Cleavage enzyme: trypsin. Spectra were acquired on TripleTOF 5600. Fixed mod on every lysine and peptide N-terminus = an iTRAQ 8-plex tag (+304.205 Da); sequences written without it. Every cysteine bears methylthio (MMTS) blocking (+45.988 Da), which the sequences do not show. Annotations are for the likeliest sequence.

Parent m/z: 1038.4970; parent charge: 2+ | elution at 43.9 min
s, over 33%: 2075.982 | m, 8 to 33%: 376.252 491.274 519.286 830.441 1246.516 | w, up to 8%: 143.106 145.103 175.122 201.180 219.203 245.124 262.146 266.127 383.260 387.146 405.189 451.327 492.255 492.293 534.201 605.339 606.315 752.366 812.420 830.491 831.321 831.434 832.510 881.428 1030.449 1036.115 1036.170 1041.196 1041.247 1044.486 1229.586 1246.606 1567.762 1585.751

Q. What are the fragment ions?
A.
175.12,y1 +R
262.15,y2 +S
519.29,y5 +GSI
830.44,y8 +PVD
376.25,b1 +A
491.27,b2 +D
881.43,b5 +NFE
1044.49,b6 +Y
245.12,y2-NH3
812.42,y8-H2O
2075.98,p

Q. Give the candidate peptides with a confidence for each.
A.
* ADNFEYSDPVDGSISR (almost certain)

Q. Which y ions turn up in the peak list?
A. y1, y2, y5 and y8.

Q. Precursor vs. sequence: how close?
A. Against the calculated m/z of 1038.4948, the error is +2.1 ppm.

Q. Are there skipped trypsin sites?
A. It has none.